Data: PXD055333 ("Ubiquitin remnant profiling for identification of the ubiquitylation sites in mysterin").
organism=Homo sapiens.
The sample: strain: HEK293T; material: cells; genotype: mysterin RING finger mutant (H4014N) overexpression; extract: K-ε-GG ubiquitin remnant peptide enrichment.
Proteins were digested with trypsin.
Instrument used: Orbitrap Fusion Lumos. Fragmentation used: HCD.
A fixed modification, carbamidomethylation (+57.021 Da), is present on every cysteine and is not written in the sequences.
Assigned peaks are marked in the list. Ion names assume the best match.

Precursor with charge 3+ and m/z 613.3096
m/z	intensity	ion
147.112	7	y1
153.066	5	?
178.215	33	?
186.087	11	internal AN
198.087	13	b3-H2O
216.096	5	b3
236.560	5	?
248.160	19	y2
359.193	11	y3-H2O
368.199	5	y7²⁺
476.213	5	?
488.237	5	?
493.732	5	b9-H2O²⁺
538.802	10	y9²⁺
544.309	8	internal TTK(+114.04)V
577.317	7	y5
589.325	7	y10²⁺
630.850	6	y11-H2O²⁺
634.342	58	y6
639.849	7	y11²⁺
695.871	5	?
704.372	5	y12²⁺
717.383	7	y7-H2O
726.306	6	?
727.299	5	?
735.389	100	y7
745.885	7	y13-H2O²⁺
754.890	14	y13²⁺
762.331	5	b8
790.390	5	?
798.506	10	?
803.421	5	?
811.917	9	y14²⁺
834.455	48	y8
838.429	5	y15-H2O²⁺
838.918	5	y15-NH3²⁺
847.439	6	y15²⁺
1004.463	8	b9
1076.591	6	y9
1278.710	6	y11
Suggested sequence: GSANTETTK(+114.04)VTGSLETK (confident, 99%)
Chemical formula: C74H128N22O32
Error: +0.3 ppm
Explained intensity: 82%
Bonds covered: 13 of 16
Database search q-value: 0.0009
From protein: Non-selective voltage-gated ion channel VDAC1 (VDAC1, P21796)
Position in protein: 45-61
Order not shown by the fragments: G1-S2, S13-E15